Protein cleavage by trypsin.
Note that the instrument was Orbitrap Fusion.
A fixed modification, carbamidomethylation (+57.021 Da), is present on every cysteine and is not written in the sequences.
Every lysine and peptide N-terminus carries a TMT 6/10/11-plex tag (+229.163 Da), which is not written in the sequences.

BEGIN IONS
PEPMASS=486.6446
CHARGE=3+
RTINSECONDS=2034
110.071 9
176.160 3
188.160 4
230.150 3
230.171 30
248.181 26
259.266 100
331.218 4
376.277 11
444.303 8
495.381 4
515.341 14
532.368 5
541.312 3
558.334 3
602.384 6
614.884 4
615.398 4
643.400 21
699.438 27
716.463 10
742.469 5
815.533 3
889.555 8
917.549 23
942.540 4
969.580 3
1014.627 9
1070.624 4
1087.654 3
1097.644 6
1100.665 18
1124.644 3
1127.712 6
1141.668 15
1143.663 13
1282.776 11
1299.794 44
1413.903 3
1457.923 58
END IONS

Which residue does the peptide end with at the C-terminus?
That is lysine (K).

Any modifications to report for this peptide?
Modifications to report: none.

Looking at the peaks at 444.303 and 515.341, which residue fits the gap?
gap=71.038; residue=alanine (A); residue mass=71.037

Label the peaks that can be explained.
376.277: y1 +K | 716.463: y4 +PSR | 815.533: y5 +V | 1014.627: y7 +AQ | 1127.712: y8 +I | 331.218: b1 +T | 444.303: b2 +I | 515.341: b3 +A | 643.400: b4 +Q | 742.469: b5 +V | 602.384: y3-NH3 | 699.438: y4-NH3 | 1457.923: precursor | 230.171: cleaved tag

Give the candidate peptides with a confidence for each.
TIAQVPSRK 99%

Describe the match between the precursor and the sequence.
Error in ppm: -0.8 (calculated m/z 486.6450).

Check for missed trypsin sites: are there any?
1 missed, following R8.